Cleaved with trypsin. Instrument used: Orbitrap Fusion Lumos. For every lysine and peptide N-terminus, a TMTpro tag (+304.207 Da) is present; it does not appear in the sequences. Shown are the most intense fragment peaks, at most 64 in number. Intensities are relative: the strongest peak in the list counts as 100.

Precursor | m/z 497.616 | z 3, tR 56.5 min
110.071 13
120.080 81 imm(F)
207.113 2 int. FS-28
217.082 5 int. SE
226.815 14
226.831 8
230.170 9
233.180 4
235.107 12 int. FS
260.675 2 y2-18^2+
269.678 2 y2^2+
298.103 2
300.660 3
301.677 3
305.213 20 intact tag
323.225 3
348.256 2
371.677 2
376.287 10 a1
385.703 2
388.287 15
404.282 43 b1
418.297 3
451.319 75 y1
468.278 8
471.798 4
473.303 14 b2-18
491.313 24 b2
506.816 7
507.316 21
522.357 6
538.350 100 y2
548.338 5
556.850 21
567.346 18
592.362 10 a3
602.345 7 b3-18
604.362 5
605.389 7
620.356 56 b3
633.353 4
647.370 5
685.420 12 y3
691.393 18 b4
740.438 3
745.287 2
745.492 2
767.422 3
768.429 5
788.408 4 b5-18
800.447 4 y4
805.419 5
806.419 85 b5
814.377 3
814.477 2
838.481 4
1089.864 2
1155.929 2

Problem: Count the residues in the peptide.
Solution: Number of residues: 8.

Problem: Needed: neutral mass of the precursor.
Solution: Multiplying (m/z − 1.00728) by 3 gives a neutral mass of 1489.826 Da.

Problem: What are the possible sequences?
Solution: VSEADFSK
P(correct): 99%